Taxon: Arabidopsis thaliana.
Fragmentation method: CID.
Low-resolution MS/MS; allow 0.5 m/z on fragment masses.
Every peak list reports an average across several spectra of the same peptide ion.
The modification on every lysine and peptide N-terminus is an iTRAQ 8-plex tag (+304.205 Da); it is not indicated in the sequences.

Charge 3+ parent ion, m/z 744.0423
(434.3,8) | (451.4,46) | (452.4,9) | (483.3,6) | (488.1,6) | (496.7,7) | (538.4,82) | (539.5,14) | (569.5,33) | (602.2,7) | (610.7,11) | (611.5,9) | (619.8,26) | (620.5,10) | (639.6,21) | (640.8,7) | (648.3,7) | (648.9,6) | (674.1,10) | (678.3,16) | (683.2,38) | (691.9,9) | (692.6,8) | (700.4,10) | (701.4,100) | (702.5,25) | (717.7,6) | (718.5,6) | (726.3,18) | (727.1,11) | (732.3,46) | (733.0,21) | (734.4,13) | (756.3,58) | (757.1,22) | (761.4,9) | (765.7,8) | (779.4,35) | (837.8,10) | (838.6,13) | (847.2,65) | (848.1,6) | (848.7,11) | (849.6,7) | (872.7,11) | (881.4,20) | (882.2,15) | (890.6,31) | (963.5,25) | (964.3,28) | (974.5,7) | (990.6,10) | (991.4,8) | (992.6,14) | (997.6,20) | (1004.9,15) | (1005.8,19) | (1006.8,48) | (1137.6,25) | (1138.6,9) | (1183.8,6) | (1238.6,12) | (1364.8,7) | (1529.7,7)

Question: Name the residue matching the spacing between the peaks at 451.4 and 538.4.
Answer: The gap amounts to 87.0; the matching residue is serine (S) at residue mass 87.0.

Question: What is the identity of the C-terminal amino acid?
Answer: Lysine [K].

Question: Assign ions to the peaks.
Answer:
mz,ion
451.4,y1 +K
538.4,y2 +S
701.4,y3 +Y
992.6,y6 +GSF
496.7,y6 2+
726.3,y10 2+
434.3,b1 +E
779.4,b4 +EDT
990.6,b6 +PN
1137.6,b7 +F
569.5,b7 2+
1238.6,b8 +T
619.8,b8 2+
648.3,b9 2+ +G
691.9,b10 2+ +S
1529.7,b11 +F
765.7,b11 2+
847.2,b12 2+ +Y
890.6,b13 2+ +S
974.5,y6-H2O
761.4,b4-H2O
756.3,b11-H2O 2+
678.3,b3 or y9 2+
452.4,y1 isotope
539.5,y2 isotope
702.5,y3 isotope
991.4,b6 isotope
1138.6,b7 isotope

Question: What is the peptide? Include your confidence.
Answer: EEDTPNFTGSFYSK (prob. 99%)

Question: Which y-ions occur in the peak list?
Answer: y1, y2, y3, y6 and y10.

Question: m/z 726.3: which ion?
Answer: The peak at m/z 726.3 is assigned to y10 2+, which represents the last 10 residues (PNFTGSFYSK), charge 2+.

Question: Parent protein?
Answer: Trifunctional UDP-glucose 4,6-dehydratase/UDP-4-keto-6-deoxy-D-glucose 3,5-epimerase/UDP-4-keto-L-rhamnose-reductase RHM1 (RHM1, Q9SYM5), residues 505 to 518 (shared; other genes: 1).

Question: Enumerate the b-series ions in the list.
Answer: b1, b4, b6, b7, b8, b9, b10, b11, b12 and b13.